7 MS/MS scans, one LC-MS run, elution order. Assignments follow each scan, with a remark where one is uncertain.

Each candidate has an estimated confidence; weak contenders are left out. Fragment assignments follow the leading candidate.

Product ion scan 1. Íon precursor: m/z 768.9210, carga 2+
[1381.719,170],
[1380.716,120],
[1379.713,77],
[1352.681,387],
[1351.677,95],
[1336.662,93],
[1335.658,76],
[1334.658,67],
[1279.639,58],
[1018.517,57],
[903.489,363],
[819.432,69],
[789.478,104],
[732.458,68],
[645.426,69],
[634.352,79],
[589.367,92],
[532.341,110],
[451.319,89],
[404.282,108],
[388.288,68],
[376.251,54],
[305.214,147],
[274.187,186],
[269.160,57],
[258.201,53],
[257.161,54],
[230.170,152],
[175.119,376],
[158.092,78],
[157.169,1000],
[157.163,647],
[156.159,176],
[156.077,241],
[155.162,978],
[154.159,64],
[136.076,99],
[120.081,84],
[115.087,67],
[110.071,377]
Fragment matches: y1-17 = 158.09; y1 = 175.12; intact tag = 305.21; b1 = 376.25
Sequence: [+304.2071]-ALVMETLNEGR
Match probability: 0.60

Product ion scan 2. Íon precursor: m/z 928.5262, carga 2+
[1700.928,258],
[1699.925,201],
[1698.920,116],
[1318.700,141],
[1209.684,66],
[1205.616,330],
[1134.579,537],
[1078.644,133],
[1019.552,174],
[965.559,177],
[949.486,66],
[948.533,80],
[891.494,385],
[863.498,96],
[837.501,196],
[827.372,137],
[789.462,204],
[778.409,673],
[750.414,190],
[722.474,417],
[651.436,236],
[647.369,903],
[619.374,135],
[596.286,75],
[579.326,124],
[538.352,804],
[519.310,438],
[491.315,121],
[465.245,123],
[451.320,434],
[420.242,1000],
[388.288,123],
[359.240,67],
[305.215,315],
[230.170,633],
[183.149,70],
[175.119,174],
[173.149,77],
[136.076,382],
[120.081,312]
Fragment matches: intact tag = 305.22; b1 = 420.24; y1 = 451.32; a2 = 491.32; b2 = 519.31; y2 = 538.35; a3 = 619.37; b3 = 647.37; y3 = 651.44; y4 = 722.47; a4 = 750.41; b4 = 778.41; y5 = 837.50; a5 = 863.50; b5 = 891.49; y6-17 = 948.53; y6 = 965.56; b6 = 1019.55; y7 = 1078.64; b7 = 1134.58; b8 = 1205.62; y8 = 1209.68; b9 = 1318.70
Sequence: [+304.2071]-DVQMLQDAISK[+304.2071]
Match probability: 0.99
Calculated mass: 1855.0370 Da | Protein: Hsp90 co-chaperone Cdc37 (CDC37, Q16543) | Protein's organism: Homo sapiens

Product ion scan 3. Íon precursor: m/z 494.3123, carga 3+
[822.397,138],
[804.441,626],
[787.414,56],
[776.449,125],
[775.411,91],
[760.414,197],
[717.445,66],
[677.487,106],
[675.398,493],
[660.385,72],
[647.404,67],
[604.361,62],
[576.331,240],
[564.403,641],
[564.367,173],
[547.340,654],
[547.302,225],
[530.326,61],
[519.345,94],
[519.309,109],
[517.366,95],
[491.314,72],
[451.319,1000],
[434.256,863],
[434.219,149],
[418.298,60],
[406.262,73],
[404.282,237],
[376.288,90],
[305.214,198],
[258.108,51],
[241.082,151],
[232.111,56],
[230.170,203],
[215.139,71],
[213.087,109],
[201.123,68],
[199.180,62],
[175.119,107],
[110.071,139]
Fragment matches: int. QE = 258.11; intact tag = 305.21; a1 = 406.26; b1 = 434.26; y1 = 451.32; a2 = 519.35; b2 = 547.34; y2 = 564.40; a3 = 647.40; b3 = 675.40; y3 = 677.49; a4 = 776.45; b4-17 = 787.41; b4 = 804.44
Sequence: [+304.2071]-ELQELLK[+304.2071]
Match probability: 0.85
Runners-up: [+304.2071]-LEQELLK[+304.2071] (prob. 0.10); [+304.2071]-EIQELLK[+304.2071] (prob. 0.05)
Calculated mass: 1479.9158 Da
Looks chimeric with: [+304.2071]-VDGMDILC[+57.0215]VR, 3+, precursor 494.60. Ions: y1 = 175.12; y3 = 434.22; b2 = 519.31; y4 = 547.30; b3 = 576.33; y5 = 660.39; y6 = 775.41; b5 = 822.40

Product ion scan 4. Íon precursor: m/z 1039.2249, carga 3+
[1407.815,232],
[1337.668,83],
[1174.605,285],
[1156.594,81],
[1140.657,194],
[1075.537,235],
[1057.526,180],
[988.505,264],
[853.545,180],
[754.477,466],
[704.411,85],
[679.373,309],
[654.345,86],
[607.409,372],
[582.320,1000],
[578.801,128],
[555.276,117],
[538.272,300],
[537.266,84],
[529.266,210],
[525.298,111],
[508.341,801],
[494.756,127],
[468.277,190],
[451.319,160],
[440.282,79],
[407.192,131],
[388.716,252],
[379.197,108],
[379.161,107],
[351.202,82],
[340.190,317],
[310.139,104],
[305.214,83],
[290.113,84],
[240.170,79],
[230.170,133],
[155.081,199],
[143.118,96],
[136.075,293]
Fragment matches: imm(Y) = 136.08; int. GP = 155.08; intact tag = 305.21; int. PPD = 310.14; int. PPPD = 407.19; a1 = 440.28; y1 = 451.32; b1 = 468.28; y2 = 508.34; b2 = 525.30; int. PGIGTE = 555.28; b3 = 582.32; y3 = 607.41; b4 = 679.37; y11(2+) = 704.41; y4 = 754.48; y5 = 853.55; b7 = 988.51; b8-18 = 1057.53; b8 = 1075.54; y8 = 1140.66; b9-18 = 1156.59; b9 = 1174.61; b10 = 1337.67; y11 = 1407.82
Sequence: [+304.2071]-YGGPPPDSVYSGVQPGIGTEVFVGK[+304.2071]
Match probability: 0.99
Calculated mass: 3114.6523 Da | Protein: Heterogeneous nuclear ribonucleoprotein R (HNRNPR, O43390) | Protein's organism: Homo sapiens

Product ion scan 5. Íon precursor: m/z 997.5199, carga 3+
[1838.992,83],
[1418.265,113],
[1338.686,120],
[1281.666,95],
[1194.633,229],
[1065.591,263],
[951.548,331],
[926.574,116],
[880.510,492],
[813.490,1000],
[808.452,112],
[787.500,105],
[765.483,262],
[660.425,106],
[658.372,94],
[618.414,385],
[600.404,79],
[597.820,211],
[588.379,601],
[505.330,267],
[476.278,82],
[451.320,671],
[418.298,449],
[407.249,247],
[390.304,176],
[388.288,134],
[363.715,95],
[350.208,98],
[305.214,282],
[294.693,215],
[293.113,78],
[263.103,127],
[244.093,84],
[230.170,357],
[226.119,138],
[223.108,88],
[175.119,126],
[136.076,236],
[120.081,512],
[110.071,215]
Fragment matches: imm(H) = 110.07; imm(F) = 120.08; imm(Y) = 136.08; int. PQ = 226.12; int. NE = 244.09; int. FD = 263.10; int. YE = 293.11; y2(2+) = 294.69; intact tag = 305.21; y3-17(2+) = 350.21; a1 = 390.30; y4(2+) = 407.25; b1 = 418.30; y1 = 451.32; b2 = 505.33; y2 = 588.38; b3-18 = 600.40; b3 = 618.41; b4 = 765.48; y4 = 813.49; b5 = 880.51; y5 = 926.57; b6 = 951.55; b7 = 1065.59; b8 = 1194.63; b9 = 1281.67; b10 = 1338.69
Sequence: [+304.2071]-LSIFDANESGFESYEALPQHK[+304.2071]
Match probability: 0.99
Calculated mass: 2989.5318 Da | Protein: DNA (cytosine-5)-methyltransferase 1 (DNMT1, P26358) | Protein's organism: Homo sapiens

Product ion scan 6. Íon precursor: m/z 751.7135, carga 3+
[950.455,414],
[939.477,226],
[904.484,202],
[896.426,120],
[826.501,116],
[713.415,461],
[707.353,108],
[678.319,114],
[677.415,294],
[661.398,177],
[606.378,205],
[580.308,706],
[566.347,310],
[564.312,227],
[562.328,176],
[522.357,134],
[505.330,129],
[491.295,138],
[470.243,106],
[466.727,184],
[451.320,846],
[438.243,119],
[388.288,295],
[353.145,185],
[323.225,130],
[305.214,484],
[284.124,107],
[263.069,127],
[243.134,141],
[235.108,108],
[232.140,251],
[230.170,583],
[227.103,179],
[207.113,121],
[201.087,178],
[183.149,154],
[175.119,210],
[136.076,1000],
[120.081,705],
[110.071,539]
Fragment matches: imm(F) = 120.08; y1 = 175.12; y2 = 232.14; intact tag = 305.21; b1 = 491.30; b2 = 562.33; b3 = 661.40; y6 = 678.32; y8 = 896.43; b6 = 904.48
Sequence: [+304.2071]-WAVGEGPLNEFAFSPDGR
Match probability: 0.90
Calculated mass: 2252.1187 Da | Protein: Dystrophia myotonica WD repeat-containing protein (DMWD, Q09019) | Protein's organism: Homo sapiens
Looks chimeric with: [+304.2071]-M[+15.9949]GAPESGLAEYLFDK[+304.2071], 3+, precursor 751.40. Ions: y1 = 451.32; y2 = 566.35; b3 = 580.31; y3 = 713.42; y4 = 826.50; b7 = 950.46

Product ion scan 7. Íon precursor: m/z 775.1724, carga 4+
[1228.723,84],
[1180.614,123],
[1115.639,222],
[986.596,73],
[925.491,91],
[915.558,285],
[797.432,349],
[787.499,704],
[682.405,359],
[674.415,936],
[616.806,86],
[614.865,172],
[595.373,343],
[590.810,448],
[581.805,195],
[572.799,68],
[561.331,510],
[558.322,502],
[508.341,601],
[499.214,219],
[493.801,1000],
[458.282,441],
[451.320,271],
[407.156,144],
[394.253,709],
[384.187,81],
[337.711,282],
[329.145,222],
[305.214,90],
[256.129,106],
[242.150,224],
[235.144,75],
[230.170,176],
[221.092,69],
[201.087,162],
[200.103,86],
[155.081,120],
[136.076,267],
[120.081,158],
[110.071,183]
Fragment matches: imm(Y) = 136.08; int. PG = 155.08; int. QA = 200.10; int. AE = 201.09; int. YG = 221.09; int. QI = 242.15; int. PGT = 256.13; intact tag = 305.21; int. QAE = 329.15; int. PGTQ = 384.19; int. YGAD = 407.16; y1 = 451.32; int. PGTQD = 499.21; y2 = 508.34; b3 = 561.33; y9-18(2+) = 581.81; y9(2+) = 590.81; y3 = 595.37; b4 = 674.42; y4 = 682.41; b5 = 787.50; y5 = 797.43; b6 = 915.56; y6 = 925.49; b7 = 986.60; b8 = 1115.64; y9 = 1180.61; b9 = 1228.72
Sequence: [+304.2071]-AGQILQAELLAVYGADPGTQDSSGK[+304.2071]
Match probability: 0.99
Calculated mass: 3096.6588 Da | Protein: ARF GTPase-activating protein GIT2 (GIT2, Q14161) | Protein's organism: Homo sapiens

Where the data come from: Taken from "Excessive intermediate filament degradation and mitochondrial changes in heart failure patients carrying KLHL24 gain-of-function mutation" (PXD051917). Sample: Homo sapiens. Enzyme used for proteolysis: trypsin. MS instrument: Orbitrap Exploris 480 | fragmentation: HCD.